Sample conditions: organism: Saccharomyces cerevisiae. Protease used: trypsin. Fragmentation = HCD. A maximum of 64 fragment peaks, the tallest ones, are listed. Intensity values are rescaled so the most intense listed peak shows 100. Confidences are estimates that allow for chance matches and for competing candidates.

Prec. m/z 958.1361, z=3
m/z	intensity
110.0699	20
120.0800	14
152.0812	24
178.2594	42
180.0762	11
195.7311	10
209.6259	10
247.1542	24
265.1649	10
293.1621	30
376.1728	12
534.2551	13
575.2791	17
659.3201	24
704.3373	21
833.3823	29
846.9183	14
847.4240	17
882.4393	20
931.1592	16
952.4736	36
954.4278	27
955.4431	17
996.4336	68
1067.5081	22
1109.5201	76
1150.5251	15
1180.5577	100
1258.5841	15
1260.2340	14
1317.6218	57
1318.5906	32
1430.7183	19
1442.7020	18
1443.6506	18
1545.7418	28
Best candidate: [Acetyl]-HLNM[Oxidation]TVAELFLDIHAIYEEQQGSR (60%)
Explained peaks: 1180.5577 = y(10) | 1109.5201 = y(9) | 996.4336 = y(8) | 1317.6218 = y(11) | 952.4736 = parent-NH3^3 | 293.1621 = b(2) | 833.3823 = y(7) | 1545.7418 = y(13) | 954.4278 = b(8) | 152.0812 = a(1) | 659.3201 = y(11)^2 | 1067.5081 = b(9) | 704.3373 = y(6) | 882.4393 = b(15)^2 | 110.0699 = immonium H | 1430.7183 = y(12) | 1442.7020 = b(12) | 847.4240 = b(14)^2 M+1 | 575.2791 = y(5) | 120.0800 = immonium F | 846.9183 = b(14)^2 | 534.2551 = b(9)^2 | 180.0762 = b(1) | 265.1649 = a(2)